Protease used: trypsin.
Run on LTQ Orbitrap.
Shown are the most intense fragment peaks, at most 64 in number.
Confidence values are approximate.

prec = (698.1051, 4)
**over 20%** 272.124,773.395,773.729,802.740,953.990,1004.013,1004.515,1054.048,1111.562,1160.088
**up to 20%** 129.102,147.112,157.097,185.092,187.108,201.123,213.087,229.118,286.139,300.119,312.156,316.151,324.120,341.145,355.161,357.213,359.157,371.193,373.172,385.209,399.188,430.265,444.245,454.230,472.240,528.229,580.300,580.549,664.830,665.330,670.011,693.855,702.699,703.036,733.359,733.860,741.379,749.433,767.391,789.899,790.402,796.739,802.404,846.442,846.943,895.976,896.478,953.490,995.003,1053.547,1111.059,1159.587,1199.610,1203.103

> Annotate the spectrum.
129.102 a2
147.112 y1
157.097 b2
272.124 b3
286.139 int GDL
300.119 int SPD
312.156 int PDV
316.151 int DLS
357.213 a4
373.172 int GDLS
385.209 b4
399.188 int SPDV
430.265 y4
444.245 a5
454.230 b5-H2O
472.240 b5
528.229 int PDVTD
664.830 y11++
665.330 y11++ iso1
693.855 p-NH3++++
702.699 y18+++
703.036 y18+++ iso1
733.359 y12++
733.860 y12++ iso1
749.433 y6
773.395 y20+++
773.729 y20+++ iso1
789.899 y13++
790.402 y13++ iso1
802.404 y21+++
802.740 y21+++ iso1
895.976 y15++
896.478 y15++ iso1
953.490 y16++
953.990 y16++ iso1
995.003 y17-H2O++
1004.013 y17++
1004.515 y17++ iso1
1053.547 y18++
1054.048 y18++ iso1
1111.059 y19++
1111.562 y19++ iso1
1159.587 y20++
1160.088 y20++ iso1
1199.610 y10
1203.103 y21++

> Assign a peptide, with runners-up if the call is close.
#1 VGDLSPDVTDVLLHETFSDRYPSVK 0.99

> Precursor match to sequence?
Theoretical m/z = 698.1053, thus error = -0.2 ppm.

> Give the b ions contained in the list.
b2, b3, b4 and b5.

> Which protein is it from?
Polyadenylate-binding protein RBP47B (RBP47B, Q0WW84), residues 206 to 230 (shared; other genes: 1).

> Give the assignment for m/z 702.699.
At m/z 702.699: y18+++, corresponding to the last 18 residues (VTDVLLHETFSDRYPSVK), charge 3+.